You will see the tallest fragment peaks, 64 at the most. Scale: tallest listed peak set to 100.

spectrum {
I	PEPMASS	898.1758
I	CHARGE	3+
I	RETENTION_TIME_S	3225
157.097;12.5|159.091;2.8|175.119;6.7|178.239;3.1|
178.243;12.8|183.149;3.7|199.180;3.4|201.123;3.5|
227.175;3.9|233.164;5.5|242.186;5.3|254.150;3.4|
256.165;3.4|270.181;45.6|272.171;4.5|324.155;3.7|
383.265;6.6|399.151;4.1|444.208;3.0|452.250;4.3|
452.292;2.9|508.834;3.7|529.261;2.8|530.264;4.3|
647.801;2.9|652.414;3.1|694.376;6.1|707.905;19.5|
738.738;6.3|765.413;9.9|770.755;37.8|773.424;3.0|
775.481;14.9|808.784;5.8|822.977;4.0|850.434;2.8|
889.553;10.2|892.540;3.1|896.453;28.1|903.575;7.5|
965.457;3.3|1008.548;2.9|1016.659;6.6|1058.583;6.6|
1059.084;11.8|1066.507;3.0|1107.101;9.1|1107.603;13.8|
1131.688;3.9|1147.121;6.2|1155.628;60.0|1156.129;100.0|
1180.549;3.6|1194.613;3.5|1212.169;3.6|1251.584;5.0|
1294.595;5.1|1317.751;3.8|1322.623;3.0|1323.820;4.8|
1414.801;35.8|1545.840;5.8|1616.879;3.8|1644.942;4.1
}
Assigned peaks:
175.119,y1
775.481,y6
903.575,y7
452.292,y7 2+
1016.659,y8
508.834,y8 2+
1131.688,y9
1317.751,y11
1414.801,y12
707.905,y12 2+
1545.840,y13
773.424,y13 2+
1616.879,y14
1058.583,y18 2+
1107.101,y19 2+
1155.628,y20 2+
770.755,y20 3+
1212.169,y21 2+
157.097,b1
270.181,b2
383.265,b3
1147.121,y20-NH3 2+
242.186,a2
199.180,internal-IL-CO
227.175,internal-IL
324.155,internal-PPE
399.151,internal-PGED
452.250,internal-PPEK
694.376,internal-PPEKEL
1059.084,y18 2+ isotope
1107.603,y19 2+ isotope
1156.129,y20 2+ isotope
Plausible peptides:
1. [Carbamyl]-IILPPEKELAMPGEDLKFNLILR	90%
Molecular formula: C124H206N30O34S
Theoretical neutral mass: 2691.5033 Da
Error: +0.8 ppm
Intensity explained: 73%
Backbone bonds with an ion: 14 of 22
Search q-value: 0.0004
From protein: Elongation factor Tu, mitochondrial (TUFM, P49411)
Measured neutral mass: 2691.506 Da

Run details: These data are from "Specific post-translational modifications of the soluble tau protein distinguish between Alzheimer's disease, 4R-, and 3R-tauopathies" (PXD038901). Sampled organism(s): Homo sapiens. Experimental condition: material: post mortem brain cortex. The proteins were cleaved with trypsin. MS2 spectra: HCD, acquired on Orbitrap Fusion Lumos.